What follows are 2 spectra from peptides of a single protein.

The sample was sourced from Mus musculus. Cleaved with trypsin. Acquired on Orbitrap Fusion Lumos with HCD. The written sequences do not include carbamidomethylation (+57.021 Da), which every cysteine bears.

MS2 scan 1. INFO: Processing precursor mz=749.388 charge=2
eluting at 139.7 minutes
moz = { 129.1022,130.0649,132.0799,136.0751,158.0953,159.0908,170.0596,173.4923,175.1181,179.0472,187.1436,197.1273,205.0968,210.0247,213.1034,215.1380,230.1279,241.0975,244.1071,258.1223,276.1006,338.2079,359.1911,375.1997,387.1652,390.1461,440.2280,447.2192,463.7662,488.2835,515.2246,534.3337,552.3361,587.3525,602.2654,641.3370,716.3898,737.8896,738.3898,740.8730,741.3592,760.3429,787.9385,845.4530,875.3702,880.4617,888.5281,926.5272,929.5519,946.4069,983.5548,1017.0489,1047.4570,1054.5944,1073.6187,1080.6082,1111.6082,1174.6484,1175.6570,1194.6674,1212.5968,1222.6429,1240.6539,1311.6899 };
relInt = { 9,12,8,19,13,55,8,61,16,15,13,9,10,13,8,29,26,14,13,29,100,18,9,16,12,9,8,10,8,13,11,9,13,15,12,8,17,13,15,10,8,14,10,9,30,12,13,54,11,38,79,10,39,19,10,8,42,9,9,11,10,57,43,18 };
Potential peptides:
1. WAEGAGPLEVLAER (99%)
Peak assignments:
175.1181  y(1)
375.1997  y(3)
488.2835  y(4)
587.3525  y(5)
716.3898  y(6)
926.5272  y(8)
463.7662  y(8)²⁺
983.5548  y(9)
1054.5944  y(10)
1111.6082  y(11)
1240.6539  y(12)
1311.6899  y(13)
258.1223  b(2)
387.1652  b(3)
515.2246  b(5)
158.0953  y(1)-NH3
1222.6429  y(12)-H2O
230.1279  a(2)
740.8730  parent-NH3²⁺
552.3361  internal PLEVL
159.0908  imm. W

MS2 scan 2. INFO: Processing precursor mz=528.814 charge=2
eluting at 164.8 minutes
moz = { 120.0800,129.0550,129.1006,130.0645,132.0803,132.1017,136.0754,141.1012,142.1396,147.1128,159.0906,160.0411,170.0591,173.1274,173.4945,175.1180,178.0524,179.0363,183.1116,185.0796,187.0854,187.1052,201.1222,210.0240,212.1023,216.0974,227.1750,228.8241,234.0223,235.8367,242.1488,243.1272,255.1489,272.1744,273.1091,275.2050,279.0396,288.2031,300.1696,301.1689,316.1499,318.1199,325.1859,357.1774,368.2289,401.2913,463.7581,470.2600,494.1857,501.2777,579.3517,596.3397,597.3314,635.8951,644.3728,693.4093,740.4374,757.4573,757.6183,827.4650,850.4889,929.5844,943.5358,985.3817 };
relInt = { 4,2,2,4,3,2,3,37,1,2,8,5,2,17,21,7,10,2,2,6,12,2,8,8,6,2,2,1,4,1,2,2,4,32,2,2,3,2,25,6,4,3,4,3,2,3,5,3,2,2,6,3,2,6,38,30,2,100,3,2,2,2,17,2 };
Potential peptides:
1. LWLDQLLR (99%)
Peak assignments:
175.1180  y(1)
288.2031  y(2)
401.2913  y(3)
644.3728  y(5)
757.4573  y(6)
943.5358  y(7)
300.1696  b(2)
740.4374  y(6)-NH3
463.7581  y(7)-NH3²⁺
272.1744  a(2)
227.1750  internal LL
242.1488  internal QL
357.1774  internal LDQ
470.2600  internal LDQL
159.0906  imm. W

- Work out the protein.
  [F-actin]-monooxygenase MICAL1 (Mical1, Q8VDP3).

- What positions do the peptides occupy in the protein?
  WAEGAGPLEVLAER (423-436), LWLDQLLR (956-963).

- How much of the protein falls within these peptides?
  22 of 1048 residues; coverage 2%.